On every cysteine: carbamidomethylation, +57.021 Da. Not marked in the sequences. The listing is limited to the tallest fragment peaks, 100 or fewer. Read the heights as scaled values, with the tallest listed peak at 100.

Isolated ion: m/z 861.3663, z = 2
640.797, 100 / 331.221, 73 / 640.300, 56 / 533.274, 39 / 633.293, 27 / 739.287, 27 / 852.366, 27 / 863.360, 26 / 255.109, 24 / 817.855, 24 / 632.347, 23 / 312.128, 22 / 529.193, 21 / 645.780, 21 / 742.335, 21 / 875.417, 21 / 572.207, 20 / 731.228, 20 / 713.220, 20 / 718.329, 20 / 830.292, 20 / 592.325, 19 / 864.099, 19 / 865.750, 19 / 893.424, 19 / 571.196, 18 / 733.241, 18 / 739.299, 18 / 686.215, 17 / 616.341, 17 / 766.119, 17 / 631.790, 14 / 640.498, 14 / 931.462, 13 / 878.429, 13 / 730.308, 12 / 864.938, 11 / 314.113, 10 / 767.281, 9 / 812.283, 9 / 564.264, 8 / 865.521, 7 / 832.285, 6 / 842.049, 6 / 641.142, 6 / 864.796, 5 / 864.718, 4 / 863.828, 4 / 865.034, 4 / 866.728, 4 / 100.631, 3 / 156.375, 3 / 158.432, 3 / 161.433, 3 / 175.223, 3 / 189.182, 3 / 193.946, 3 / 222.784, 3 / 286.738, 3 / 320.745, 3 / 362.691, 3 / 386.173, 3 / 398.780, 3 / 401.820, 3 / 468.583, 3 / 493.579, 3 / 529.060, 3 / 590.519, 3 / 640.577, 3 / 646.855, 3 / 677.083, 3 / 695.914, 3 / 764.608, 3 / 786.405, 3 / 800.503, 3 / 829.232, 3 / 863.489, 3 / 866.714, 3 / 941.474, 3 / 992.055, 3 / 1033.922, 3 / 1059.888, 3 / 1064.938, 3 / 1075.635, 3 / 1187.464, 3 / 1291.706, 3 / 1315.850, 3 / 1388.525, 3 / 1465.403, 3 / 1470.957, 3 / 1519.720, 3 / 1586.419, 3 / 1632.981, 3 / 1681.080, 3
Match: [Gln->pyro-Glu]-QESDQCVMEVSDRR (prob. 0.99)
Chemical formula: C66H108N22O28S2 | Calculated mass: 1720.7145 Da | Mass error: +2.1 ppm | Backbone bonds with an ion: 7 of 13 | Measured neutral mass: 1720.718 Da | Order taken from the database: Q1-D4, M8-E9, S11-D12
Peak identities: 331.221 = y2 | 533.274 = y4 | 571.196 = b5 | 631.790 = y10-17^2 | 632.347 = y5 | 640.300 = y10^2 | 713.220 = b6-18 | 731.228 = b6 | 812.283 = b7-18 | 830.292 = b7 | 852.366 = parent-18^2 | 875.417 = y7-17

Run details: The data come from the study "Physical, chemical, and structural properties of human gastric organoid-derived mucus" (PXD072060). Species in the dataset: Homo sapiens and Sus scrofa domesticus. Protein digestion was performed with trypsin. The spectra were recorded on Bruker Daltonics timsTOF series.